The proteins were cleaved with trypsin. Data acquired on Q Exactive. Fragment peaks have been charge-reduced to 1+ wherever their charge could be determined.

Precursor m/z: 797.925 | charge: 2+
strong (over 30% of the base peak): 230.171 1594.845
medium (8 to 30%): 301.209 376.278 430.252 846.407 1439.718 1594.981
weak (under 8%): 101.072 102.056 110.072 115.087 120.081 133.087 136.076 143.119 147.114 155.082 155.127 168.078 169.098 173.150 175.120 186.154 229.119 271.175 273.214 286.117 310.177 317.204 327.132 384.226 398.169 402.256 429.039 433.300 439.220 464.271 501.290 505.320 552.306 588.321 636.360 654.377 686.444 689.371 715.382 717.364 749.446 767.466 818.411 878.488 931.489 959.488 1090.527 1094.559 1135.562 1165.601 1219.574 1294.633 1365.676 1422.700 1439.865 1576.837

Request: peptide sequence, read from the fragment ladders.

The 2+ precursor at m/z 797.925 corresponds to a neutral mass of 1593.835 Da.

y series, read from the C-terminus, beginning at water plus a proton (19.018):
y1 376.278: +357.260 = K(+229.16)
y2 505.320: +129.042 = E
y3 636.360: +131.040 = M
y4 749.446: +113.086 = L/I
y5 878.488: +129.042 = E
y7 1094.559: +216.071 = perhaps D + T, or E + S (order unknown)
y8 1165.601: +71.042 = A
y9 1294.633: +129.032 = E
Subtracting the last y ion from MH+: 300.21 = A with the terminal +229.16

Reading from the N-terminal end, the b series starts at a proton (1.007):
b1 301.209: +300.202 = A with the terminal +229.16
b2 430.252: +129.043 = E
b3 501.290: +71.038 = A
b4 588.321: +87.031 = S
b5 717.364: +129.043 = E
b6 846.407: +129.043 = E
b7 959.488: +113.081 = L/I
b8 1090.527: +131.039 = M
b9 1219.574: +129.047 = E
The whole peptide (MH+ - H2O) lies 357.26 above the last b ion, matching K(+229.16)

With a calculated mass of 1593.833 Da, [+229.1629]-AEASEELMEK[+229.1629] is the matched peptide. Note that the steps do not separate L from I.

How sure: firm
Peak labels:
imm. E	102.056
intact tag	230.171
a1	273.214
b1	301.209
y1	376.278
a2	402.256
b2	430.252
b3	501.290
y2	505.320
b4	588.321
y3	636.360
a5	689.371
b5	717.364
y4	749.446
a6	818.411
b6	846.407
y5	878.488
b7	959.488
b8	1090.527
y7	1094.559
y8	1165.601
b9	1219.574
y9	1294.633
precursor	1594.845